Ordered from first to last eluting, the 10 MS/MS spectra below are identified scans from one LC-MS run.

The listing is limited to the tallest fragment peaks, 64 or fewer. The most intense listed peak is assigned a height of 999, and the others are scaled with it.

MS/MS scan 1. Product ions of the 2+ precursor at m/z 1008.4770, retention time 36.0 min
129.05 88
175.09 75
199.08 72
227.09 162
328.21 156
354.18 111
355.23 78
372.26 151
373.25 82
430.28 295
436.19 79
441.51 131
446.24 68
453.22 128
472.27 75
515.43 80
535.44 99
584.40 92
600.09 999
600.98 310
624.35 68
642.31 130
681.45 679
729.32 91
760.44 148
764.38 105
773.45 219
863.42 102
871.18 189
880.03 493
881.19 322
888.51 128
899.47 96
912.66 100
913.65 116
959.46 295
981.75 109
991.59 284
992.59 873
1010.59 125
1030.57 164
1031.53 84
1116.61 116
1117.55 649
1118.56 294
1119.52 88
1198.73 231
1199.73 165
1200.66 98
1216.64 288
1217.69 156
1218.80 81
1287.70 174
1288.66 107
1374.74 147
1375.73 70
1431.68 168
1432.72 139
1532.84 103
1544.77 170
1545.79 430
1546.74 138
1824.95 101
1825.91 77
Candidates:
1. GAEPETGSAVSAAQCQVGPTR (prob. 90%)
Precursor neutral mass: 2014.939 Da
Marked peaks: b2 at 129.05; y1 at 175.09; y3 at 373.25; y4 at 430.28; y12-H2O(2+) at 600.09; b7-H2O at 624.35; b7 at 642.31; b8 at 729.32; y7 at 760.44; y18(2+) at 880.03; y8 at 888.51; b10 at 899.47; y9 at 959.46; y10 at 1030.57; y10 M+1 at 1031.53; y11 at 1117.55; y11 M+1 at 1118.56; y12-H2O at 1198.73; y12-H2O M+1 at 1199.73; y12 at 1216.64; y12 M+1 at 1217.69; y13 at 1287.70; y13 M+1 at 1288.66; y14 at 1374.74; y14 M+1 at 1375.73; y15 at 1431.68; y15 M+1 at 1432.72; y16 at 1532.84

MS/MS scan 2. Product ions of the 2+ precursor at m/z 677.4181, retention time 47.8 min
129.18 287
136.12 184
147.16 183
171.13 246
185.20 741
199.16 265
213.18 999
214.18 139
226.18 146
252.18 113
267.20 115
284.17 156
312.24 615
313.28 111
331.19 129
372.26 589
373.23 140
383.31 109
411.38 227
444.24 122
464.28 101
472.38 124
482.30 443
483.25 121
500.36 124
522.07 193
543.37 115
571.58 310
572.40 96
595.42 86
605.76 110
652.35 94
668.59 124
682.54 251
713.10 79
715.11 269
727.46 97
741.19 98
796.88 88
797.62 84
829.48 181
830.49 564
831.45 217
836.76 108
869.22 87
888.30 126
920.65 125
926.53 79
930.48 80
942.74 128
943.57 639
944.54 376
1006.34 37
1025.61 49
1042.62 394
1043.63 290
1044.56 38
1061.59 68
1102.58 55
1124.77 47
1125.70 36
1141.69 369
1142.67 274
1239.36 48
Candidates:
1. LVVVLCNLKPQK (prob. 90%)
Precursor neutral mass: 1352.822 Da
Marked peaks: y1-H2O at 129.18; y1 at 147.16; a2 at 185.20; b2 at 213.18; a3 at 284.17; b3 at 312.24; y3 at 372.26; y3 M+1 at 373.23; a4 at 383.31; b4 at 411.38; y8(2+) at 472.38; y4-H2O at 482.30; y4-H2O M+1 at 483.25; y4 at 500.36; y9(2+) at 522.07; y10(2+) at 571.58; y5-H2O at 595.42; precursor-H2O(2+) at 668.59; y6 at 727.46; y7 at 830.49; y7 M+1 at 831.45; y8-NH3 at 926.53; y8 at 943.57; y8 M+1 at 944.54; y9-NH3 at 1025.61; y9 at 1042.62; y9 M+1 at 1043.63; b10-H2O at 1061.59; y10-NH3 at 1124.77; y10-NH3 M+1 at 1125.70; y10 at 1141.69; y10 M+1 at 1142.67

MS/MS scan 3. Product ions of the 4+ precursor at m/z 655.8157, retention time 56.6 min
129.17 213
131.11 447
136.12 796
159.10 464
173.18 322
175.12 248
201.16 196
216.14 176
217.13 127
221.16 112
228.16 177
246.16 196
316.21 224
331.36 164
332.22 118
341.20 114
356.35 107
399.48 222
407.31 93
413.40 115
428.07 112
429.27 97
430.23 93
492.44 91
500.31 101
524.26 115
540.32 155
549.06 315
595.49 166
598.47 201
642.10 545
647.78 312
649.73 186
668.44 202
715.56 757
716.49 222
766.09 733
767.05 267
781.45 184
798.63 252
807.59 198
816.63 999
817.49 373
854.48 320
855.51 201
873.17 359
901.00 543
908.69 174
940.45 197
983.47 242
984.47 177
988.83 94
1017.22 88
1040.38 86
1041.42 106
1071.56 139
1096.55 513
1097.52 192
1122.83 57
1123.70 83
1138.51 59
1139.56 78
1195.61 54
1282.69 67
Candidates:
1. SASLDNGGCALTTFSVLEGEKNNHR (prob. 90%)
Precursor neutral mass: 2619.234 Da
Marked peaks: a2 at 131.11; b2 at 159.10; y1 at 175.12; b3-H2O at 228.16; b3 at 246.16; b4-H2O at 341.20; y8(2+) at 492.44; y4 at 540.32; y9(2+) at 549.06; y10(2+) at 598.47; y11(2+) at 642.10; y5 at 668.44; y12(2+) at 715.56; y13(2+) at 766.09; y14-H2O(2+) at 807.59; y14(2+) at 816.63; y7 at 854.48; y7 M+1 at 855.51; y15(2+) at 873.17; y16(2+) at 908.69; y8 at 983.47; y8 M+1 at 984.47; y18(2+) at 988.83; y19(2+) at 1017.22; b21(2+) at 1041.42; y9 at 1096.55; y9 M+1 at 1097.52; y10 at 1195.61; y11 at 1282.69

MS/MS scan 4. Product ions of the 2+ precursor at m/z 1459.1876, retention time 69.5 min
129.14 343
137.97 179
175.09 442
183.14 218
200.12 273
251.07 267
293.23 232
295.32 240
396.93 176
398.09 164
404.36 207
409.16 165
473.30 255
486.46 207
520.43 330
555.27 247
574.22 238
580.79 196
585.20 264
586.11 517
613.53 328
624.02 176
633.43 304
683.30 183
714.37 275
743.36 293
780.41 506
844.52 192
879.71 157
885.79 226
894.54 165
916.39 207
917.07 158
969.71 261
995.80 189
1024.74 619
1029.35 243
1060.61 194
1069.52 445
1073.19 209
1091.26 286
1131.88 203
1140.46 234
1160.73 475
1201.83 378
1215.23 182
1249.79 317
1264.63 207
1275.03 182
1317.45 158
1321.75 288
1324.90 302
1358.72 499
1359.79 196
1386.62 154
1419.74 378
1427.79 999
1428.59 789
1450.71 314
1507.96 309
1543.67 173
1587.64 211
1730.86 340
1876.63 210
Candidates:
1. YKVEYPIMYSTDPENGHIFNCIQR (prob. 90%)
Precursor neutral mass: 2916.361 Da
Marked peaks: y1 at 175.09; b4 at 520.43; y5 at 633.43; b5 at 683.30; y12(2+) at 714.37; y6 or b6 at 780.41; b8 at 1024.74; y18-H2O(2+) or b18-H2O(2+) at 1060.61; y10 at 1201.83; b11-NH3 at 1358.72; b11-NH3 M+1 at 1359.79; y12 at 1427.79; b13 at 1587.64; y15 at 1730.86

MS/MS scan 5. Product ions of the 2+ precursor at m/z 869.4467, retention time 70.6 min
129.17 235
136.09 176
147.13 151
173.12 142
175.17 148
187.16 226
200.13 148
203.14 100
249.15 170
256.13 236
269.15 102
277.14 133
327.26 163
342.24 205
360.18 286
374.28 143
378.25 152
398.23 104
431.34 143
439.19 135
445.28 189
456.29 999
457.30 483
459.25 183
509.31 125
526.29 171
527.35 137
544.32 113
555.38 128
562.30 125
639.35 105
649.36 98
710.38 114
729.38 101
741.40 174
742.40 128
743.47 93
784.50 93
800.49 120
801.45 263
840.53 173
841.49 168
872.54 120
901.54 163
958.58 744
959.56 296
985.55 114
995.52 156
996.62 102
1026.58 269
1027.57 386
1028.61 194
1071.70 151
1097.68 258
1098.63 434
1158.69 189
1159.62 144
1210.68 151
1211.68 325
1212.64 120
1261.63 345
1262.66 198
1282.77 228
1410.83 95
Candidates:
1. EFTVCSIGTANAVAGAVK (prob. 90%)
Precursor neutral mass: 1736.879 Da
Marked peaks: y1-H2O at 129.17; y1 at 147.13; a2 at 249.15; b2 at 277.14; b3-H2O at 360.18; y4 at 374.28; b3 at 378.25; y5 at 445.28; b4-H2O at 459.25; y6-H2O at 526.29; y6 at 544.32; b5-H2O at 562.30; a6 at 639.35; b6-H2O at 649.36; y8 at 729.38; y9 at 800.49; y10 at 901.54; y11 at 958.58; y11 M+1 at 959.56; y12 at 1071.70; y13 at 1158.69; y13 M+1 at 1159.62; y14 at 1261.63; y14 M+1 at 1262.66

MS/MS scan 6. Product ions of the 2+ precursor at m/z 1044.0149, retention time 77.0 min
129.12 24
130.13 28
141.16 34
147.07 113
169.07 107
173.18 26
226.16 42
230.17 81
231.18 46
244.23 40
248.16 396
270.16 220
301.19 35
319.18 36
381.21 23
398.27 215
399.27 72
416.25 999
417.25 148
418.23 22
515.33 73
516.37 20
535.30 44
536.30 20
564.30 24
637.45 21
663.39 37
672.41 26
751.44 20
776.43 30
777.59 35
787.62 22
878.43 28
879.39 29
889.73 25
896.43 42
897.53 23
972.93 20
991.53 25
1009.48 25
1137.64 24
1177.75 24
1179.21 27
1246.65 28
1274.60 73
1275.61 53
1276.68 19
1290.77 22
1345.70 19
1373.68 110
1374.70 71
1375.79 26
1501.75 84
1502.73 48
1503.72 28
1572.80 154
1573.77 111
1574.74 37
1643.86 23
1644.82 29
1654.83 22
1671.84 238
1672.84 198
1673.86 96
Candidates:
1. SATYCEQLLQHVQAVPATQ (prob. 90%)
Precursor neutral mass: 2086.015 Da
Marked peaks: y1-H2O at 129.12; y1-NH3 at 130.13; b2-H2O at 141.16; y1 at 147.07; y2-H2O at 230.17; y2 at 248.16; y3-H2O at 301.19; y3 at 319.18; y4-H2O at 398.27; y4 at 416.25; y4 M+1 at 417.25; y5 at 515.33; y5 M+1 at 516.37; b8-H2O at 878.43; b8-NH3 at 879.39; b8 at 896.43; b8 M+1 at 897.53; b9-H2O at 991.53; b9 at 1009.48; b10 at 1137.64; a11 at 1246.65; b11 at 1274.60; b11 M+1 at 1275.61; a12 at 1345.70; b12 at 1373.68; b12 M+1 at 1374.70; b13 at 1501.75; b13 M+1 at 1502.73; b14 at 1572.80; b14 M+1 at 1573.77; a15 at 1643.86; b15-NH3 at 1654.83; b15 at 1671.84; b15 M+1 at 1672.84

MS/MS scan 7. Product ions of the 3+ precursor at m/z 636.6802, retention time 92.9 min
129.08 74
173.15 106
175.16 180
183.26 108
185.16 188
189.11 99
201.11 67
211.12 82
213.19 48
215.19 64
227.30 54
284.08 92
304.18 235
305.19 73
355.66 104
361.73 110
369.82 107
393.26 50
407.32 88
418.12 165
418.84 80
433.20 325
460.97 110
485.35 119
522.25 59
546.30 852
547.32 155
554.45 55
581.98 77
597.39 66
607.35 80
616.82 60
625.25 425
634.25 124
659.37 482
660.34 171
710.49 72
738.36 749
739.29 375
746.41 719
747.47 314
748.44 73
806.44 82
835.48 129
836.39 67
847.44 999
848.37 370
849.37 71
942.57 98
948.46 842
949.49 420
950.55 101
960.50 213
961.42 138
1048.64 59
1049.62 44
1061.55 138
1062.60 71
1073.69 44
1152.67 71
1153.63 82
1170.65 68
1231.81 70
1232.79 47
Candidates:
1. IAAEHCIPLLTSLLEER (prob. 90%)
Precursor neutral mass: 1907.019 Da
Marked peaks: y1 at 175.16; b2 at 185.16; y2 at 304.18; b7(2+) at 369.82; b8(2+) at 418.12; y3 at 433.20; b5 at 522.25; y4 at 546.30; y4 M+1 at 547.32; b11(2+) at 581.98; b6-H2O at 607.35; b6 at 625.25; y5 at 659.37; y5 M+1 at 660.34; b7 at 738.36; b7 M+1 at 739.29; y6 at 746.41; y6 M+1 at 747.47; b8 at 835.48; b8 M+1 at 836.39; y7 at 847.44; y7 M+1 at 848.37; y8-H2O at 942.57; b9 at 948.46; b9 M+1 at 949.49; y8 at 960.50; y8 M+1 at 961.42; b10 at 1061.55; b10 M+1 at 1062.60; y9 at 1073.69; y10-H2O at 1152.67; y10-NH3 at 1153.63; y10 at 1170.65

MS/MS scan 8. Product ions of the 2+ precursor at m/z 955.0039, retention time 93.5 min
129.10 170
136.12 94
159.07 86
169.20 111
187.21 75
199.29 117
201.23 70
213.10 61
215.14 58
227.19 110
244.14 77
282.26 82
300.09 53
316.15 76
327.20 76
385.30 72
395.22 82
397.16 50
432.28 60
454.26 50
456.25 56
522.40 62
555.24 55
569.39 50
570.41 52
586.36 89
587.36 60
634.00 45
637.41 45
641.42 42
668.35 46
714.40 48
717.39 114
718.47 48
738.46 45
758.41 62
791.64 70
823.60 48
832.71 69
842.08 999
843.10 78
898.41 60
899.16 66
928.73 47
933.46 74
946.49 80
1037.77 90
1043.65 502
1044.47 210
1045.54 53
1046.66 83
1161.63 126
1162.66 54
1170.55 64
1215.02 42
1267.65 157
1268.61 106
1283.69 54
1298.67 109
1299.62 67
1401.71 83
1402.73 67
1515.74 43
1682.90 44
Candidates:
1. ILPALCHDITDWVVGTR (prob. 90%)
Precursor neutral mass: 1907.993 Da
Marked peaks: immonium W at 159.07; a2 at 199.29; b2 at 227.19; y3-NH3 at 316.15; b4 at 395.22; y4 at 432.28; y6 at 717.39; y6 M+1 at 718.47; y15(2+) at 842.08; y16(2+) at 898.41; y8 at 933.46; y9 at 1046.66; y10 at 1161.63; y10 M+1 at 1162.66; y11 at 1298.67; y11 M+1 at 1299.62; y12 at 1401.71; y12 M+1 at 1402.73; y15 at 1682.90

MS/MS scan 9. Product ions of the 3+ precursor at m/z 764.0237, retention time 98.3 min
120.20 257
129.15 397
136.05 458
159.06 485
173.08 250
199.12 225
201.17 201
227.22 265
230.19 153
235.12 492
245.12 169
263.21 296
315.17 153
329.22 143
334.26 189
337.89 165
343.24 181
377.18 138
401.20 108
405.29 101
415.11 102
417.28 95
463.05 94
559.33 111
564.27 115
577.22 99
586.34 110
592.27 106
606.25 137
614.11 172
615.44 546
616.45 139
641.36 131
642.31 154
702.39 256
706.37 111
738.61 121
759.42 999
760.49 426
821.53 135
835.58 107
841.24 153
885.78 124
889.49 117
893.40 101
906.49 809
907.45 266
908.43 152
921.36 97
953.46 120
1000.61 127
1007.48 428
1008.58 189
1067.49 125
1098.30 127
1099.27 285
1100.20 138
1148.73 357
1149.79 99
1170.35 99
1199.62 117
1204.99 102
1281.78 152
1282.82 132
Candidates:
1. VYAAATEDMDCLTFGSPVLMR (prob. 90%)
Precursor neutral mass: 2289.049 Da
Marked peaks: immonium F at 120.20; immonium Y at 136.05; a2 at 235.12; b2-H2O at 245.12; b2 at 263.21; b3 at 334.26; a4 at 377.18; y3-H2O at 401.20; b4 at 405.29; b6-H2O at 559.33; b6 at 577.22; y5 at 615.44; y5 M+1 at 616.45; b12(2+) at 642.31; y6 at 702.39; b7 at 706.37; y7 at 759.42; y7 M+1 at 760.49; b8 at 821.53; y8-NH3 at 889.49; y8 at 906.49; y8 M+1 at 907.45; y9 at 1007.48; y9 M+1 at 1008.58; b10 at 1067.49; b11 at 1170.35

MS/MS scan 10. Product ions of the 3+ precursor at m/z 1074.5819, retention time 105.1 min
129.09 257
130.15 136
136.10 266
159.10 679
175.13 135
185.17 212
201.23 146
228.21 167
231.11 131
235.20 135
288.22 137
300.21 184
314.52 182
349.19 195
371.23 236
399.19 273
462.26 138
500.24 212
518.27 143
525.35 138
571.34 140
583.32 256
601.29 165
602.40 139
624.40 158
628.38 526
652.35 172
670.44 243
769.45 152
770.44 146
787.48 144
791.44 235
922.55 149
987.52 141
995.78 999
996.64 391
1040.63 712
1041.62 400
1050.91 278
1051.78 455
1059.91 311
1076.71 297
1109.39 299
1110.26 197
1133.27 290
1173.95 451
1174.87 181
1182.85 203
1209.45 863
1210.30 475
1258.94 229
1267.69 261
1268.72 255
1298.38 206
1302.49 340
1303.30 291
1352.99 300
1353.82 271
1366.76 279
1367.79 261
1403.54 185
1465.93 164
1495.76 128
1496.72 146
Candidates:
1. ETWTTSVAEVQPSVLQVVNLPLVERPVCK (prob. 90%)
Precursor neutral mass: 3220.724 Da
Marked peaks: y1-H2O at 129.09; immonium W at 159.10; y3(2+) at 175.13; b2 at 231.11; y3 at 349.19; b3-H2O at 399.19; b4-H2O at 500.24; b4 at 518.27; b5-H2O at 601.29; b7-H2O at 787.48; b9-H2O at 987.52; y18(2+) at 995.78; y9 at 1040.63; y9 M+1 at 1041.62; y19(2+) at 1059.91; y20(2+) at 1109.39; y21(2+) at 1173.95; y22(2+) at 1209.45; y23(2+) at 1258.94; y11 at 1267.69; y11 M+1 at 1268.72; y24(2+) at 1302.49; y25(2+) at 1352.99; y12 at 1366.76; y12 M+1 at 1367.79; y26(2+) at 1403.54; y13 at 1465.93; y27(2+) at 1496.72

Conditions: The analysed material came from Homo sapiens. Proteins were digested with trypsin. The spectra come from Orbitrap Fusion, and fragmentation was by HCD. Fragment tolerance: 0.5 m/z.